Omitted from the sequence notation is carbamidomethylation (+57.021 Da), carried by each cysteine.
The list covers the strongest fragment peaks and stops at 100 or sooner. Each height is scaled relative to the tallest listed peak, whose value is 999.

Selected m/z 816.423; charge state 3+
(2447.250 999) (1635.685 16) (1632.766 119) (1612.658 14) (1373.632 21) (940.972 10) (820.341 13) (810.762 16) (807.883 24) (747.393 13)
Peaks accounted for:
810.762	prec-NH3^3+
2447.250	prec
Leading candidate: LADRLEQEPEWDGHELIGVLK, about even

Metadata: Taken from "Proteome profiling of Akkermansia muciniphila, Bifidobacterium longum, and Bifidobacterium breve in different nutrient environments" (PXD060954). Taxonomy: Akkermansia muciniphila ATCC BAA-835. Experimental condition: strain: ATCC BAA-835; treatment: monoculture; medium: BHI base medium; material: cell pellet; time: 24 h. Protease for the digest: trypsin. Acquired on timsTOF Pro.